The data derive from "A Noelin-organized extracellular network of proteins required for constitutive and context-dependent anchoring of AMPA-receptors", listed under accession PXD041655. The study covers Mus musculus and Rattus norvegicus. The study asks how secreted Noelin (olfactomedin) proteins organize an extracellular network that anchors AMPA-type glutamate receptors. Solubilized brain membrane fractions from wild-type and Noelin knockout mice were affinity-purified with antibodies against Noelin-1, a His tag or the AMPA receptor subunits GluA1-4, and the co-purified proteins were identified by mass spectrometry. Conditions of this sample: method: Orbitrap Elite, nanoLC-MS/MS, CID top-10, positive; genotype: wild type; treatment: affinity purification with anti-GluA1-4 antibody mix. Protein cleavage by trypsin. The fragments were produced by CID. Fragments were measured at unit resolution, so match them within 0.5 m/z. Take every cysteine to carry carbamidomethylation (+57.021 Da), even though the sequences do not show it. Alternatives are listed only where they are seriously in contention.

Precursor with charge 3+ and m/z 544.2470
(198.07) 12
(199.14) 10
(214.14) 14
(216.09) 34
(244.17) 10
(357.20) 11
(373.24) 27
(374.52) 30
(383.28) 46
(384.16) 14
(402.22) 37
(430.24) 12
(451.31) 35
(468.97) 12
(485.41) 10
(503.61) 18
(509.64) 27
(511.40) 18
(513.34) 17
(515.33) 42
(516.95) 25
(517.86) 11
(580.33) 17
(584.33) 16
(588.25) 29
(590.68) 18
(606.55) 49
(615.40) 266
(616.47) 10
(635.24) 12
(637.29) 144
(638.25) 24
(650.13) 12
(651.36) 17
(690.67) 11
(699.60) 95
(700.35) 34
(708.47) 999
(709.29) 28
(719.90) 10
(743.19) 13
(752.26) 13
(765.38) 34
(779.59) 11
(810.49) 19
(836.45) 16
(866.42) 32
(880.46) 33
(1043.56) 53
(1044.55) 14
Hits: {"SKWWYDKGECGSK": "99%"}
Error: -3.3 ppm
Intensity explained: 75%
Bond coverage: 8 of 12
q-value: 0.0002
Precursor neutral mass: 1629.719 Da
Peak assignments:
m/z 451.31: y4
m/z 637.29: y6 +GE
m/z 765.38: y7 +K
m/z 383.28: y7++
m/z 880.46: y8 +D
m/z 1043.56: y9 +Y
m/z 615.40: y10++ +W
m/z 708.47: y11++ +W
m/z 515.33: y12+++ +K
m/z 402.22: b3 +SKW
m/z 588.25: b4 +W
m/z 866.42: b6 +YD
m/z 699.60: b11++ or y11-H2O++
m/z 638.25: y6 iso1
m/z 1044.55: y9 iso1